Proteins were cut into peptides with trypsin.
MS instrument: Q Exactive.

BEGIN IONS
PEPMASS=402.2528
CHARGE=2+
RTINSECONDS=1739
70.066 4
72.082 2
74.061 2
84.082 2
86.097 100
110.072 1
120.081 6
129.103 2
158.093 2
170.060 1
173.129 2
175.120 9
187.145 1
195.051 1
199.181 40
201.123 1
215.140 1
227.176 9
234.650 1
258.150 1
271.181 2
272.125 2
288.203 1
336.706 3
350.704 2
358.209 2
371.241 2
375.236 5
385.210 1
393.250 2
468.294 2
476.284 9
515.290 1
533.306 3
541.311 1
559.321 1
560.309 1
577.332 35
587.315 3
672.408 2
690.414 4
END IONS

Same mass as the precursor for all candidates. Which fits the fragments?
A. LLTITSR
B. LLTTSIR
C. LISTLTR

Choice B (LLTTSIR). Matches (b and y ions) = 5 for A, 7 for B and 4 for C.

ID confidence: 0.99
Ions assigned: 74.061 -> T immonium; 86.097 -> L/I immonium; 158.093 -> y1-NH3; 173.129 -> SI-CO internal; 175.120 -> y1; 187.145 -> LT-CO internal; 199.181 -> a2; 201.123 -> SI internal; 215.140 -> LT internal; 227.176 -> b2; 288.203 -> y2; 336.706 -> y6-H2O++; 358.209 -> y3-NH3; 375.236 -> y3; 393.250 -> precursor-H2O++; 476.284 -> y4; 559.321 -> y5-H2O; 560.309 -> y5-NH3; 577.332 -> y5; 672.408 -> y6-H2O; 690.414 -> y6